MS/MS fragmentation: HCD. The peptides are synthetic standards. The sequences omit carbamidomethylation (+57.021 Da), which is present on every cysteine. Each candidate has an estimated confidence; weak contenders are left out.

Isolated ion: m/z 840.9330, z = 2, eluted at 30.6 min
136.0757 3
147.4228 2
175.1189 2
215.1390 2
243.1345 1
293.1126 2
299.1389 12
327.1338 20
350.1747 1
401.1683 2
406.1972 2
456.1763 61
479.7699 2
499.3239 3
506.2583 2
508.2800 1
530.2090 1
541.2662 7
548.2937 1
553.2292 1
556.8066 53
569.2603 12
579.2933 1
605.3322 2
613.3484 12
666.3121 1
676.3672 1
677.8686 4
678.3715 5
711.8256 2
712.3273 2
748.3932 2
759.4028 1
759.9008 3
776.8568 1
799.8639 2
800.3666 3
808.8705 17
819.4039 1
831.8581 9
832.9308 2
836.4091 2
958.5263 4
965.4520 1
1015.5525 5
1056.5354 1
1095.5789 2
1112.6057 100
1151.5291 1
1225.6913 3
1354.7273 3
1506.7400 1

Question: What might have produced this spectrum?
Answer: YYEIPGPINKTTER
Estimated probability: 0.99
Other contenders: n/a

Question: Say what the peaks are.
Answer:
175.1189,y1
506.2583,y4
748.3932,y6
958.5263,y8
479.7699,y8(2+)
1015.5525,y9
508.2800,y9(2+)
1112.6057,y10
556.8066,y10(2+)
1225.6913,y11
613.3484,y11(2+)
1354.7273,y12
677.8686,y12(2+)
759.4028,y13(2+)
327.1338,b2
456.1763,b3
569.2603,b4
666.3121,b5
1506.7400,b13
1095.5789,y10-17
548.2937,y10-17(2+)
299.1389,a2
541.2662,a4
215.1390,internal-EI-28
243.1345,internal-EI
293.1126,internal-YE
406.1972,internal-YEI
136.0757,imm Y
678.3715,y12(2+) M+1

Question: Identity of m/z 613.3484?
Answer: Peak m/z 613.3484 -> y11(2+): the last 11 residues (IPGPINKTTER), charge 2+.

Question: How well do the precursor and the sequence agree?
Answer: The mass error is -0.3 ppm, as the calculated m/z is 840.9332.

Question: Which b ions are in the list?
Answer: b2, b3, b4, b5 and b13.